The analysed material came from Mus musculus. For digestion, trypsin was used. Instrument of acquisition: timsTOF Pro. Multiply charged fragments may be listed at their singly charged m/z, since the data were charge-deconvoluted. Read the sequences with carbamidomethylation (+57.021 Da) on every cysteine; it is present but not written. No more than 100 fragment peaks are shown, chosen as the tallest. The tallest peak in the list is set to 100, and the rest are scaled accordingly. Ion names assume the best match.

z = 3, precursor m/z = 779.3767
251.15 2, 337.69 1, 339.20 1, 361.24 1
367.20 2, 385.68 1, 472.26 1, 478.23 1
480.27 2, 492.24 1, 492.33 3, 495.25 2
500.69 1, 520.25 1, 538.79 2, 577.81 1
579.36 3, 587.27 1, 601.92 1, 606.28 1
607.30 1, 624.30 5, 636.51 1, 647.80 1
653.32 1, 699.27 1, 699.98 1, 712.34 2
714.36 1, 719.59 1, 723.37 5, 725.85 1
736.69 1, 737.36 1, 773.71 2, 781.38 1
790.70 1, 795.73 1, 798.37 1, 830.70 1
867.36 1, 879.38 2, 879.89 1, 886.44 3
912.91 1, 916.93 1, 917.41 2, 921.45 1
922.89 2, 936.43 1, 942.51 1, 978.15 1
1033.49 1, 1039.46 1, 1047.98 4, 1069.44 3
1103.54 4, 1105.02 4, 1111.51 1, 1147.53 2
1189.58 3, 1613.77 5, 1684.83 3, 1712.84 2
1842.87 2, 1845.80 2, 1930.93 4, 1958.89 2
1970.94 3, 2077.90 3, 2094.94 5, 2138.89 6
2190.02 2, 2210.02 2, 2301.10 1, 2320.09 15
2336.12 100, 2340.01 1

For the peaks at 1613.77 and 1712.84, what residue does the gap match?
The spacing of 99.07 matches valine (V), whose residue mass is 99.07.

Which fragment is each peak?
b3-H2O = 361.24, y3 = 367.20, y4-NH3 = 478.23, b4 = 492.33, y4 = 495.25, b5 = 579.36, y5-H2O = 606.28, y5 = 624.30, y6 = 723.37, b12²⁺ = 725.85, p-NH3³⁺ = 773.71, b13-H2O²⁺ = 798.37, y14²⁺ = 879.38, y7 = 886.44, b15-NH3²⁺ = 912.91, b15²⁺ = 921.45, y15²⁺ = 922.89, b8 = 942.51, y8 = 1033.49, y17-NH3²⁺ = 1039.46, y17²⁺ = 1047.98, y9 = 1147.53, b10 = 1189.58, b13 = 1613.77, a14 = 1684.83, b14 = 1712.84, y17-NH3 = 2077.90, y17 = 2094.94, b18 = 2190.02, p = 2336.12

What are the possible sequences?
KLHLSPEHCSNFYVEQYGK
Estimated confidence: 0.99

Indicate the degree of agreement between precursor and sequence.
We calculate m/z 779.3758, so the error is +1.2 ppm.